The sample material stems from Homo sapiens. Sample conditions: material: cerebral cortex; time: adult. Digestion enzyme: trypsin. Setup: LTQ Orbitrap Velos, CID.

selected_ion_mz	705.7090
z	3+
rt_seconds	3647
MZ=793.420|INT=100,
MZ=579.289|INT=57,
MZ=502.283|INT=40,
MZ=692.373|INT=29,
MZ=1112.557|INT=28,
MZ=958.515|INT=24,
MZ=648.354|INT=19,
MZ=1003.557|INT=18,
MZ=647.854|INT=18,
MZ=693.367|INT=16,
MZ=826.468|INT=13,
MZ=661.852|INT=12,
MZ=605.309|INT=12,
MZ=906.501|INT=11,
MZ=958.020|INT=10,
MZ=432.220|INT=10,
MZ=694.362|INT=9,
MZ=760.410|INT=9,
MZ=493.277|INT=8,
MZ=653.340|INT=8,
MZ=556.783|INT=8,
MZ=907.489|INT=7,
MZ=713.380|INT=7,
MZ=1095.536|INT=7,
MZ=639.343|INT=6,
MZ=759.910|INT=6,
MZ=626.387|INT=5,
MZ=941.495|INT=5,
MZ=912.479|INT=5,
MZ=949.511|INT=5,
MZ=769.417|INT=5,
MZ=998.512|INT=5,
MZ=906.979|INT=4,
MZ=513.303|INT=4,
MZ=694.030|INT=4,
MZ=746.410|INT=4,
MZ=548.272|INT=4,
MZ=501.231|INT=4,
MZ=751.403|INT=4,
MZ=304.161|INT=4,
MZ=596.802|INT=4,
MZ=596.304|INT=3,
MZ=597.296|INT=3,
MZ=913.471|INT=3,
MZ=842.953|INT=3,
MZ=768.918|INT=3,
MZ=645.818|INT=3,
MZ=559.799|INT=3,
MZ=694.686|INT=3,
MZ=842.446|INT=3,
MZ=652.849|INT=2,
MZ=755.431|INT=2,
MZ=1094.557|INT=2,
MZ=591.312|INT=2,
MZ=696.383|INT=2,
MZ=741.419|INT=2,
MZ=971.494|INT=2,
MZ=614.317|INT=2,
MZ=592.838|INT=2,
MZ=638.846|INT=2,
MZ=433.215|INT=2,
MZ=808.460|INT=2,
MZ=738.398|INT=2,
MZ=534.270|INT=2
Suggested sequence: AEN(deam)GKLVIN(deam)GNPITIFQER
Certainty: 99%
Lower-ranked matches: none close
Theoretical neutral mass: 2114.1008 Da
Error: +2.1 ppm
Intensity explained: 74%
Protein: Glyceraldehyde-3-phosphate dehydrogenase (GAPDH, P04406)
Location: 62-80
Observed mass: 2114.105 Da
Peak annotations:
304.161  y2
432.220  y3
579.289  y4
692.373  y5
793.420  y6
906.501  y7
1003.557  y8
502.283  y8 2+
751.403  y13 2+
958.020  y17 2+
501.231  b5
614.317  b6
713.380  b7
826.468  b8
941.495  b9
998.512  b10
1112.557  b11
556.783  b11 2+
605.309  b12 2+
661.852  b13 2+
768.918  b15 2+
842.446  b16 2+
493.277  y8-H2O 2+
949.511  y17-NH3 2+
596.304  b6-H2O
808.460  b8-H2O
1094.557  b11-H2O
1095.536  b11-NH3
548.272  b11-NH3 2+
596.802  b12-NH3 2+
652.849  b13-H2O 2+
653.340  b13-NH3 2+
759.910  b15-H2O 2+
760.410  b15-NH3 2+
769.417  b15 2+ iso1
842.953  b16 2+ iso1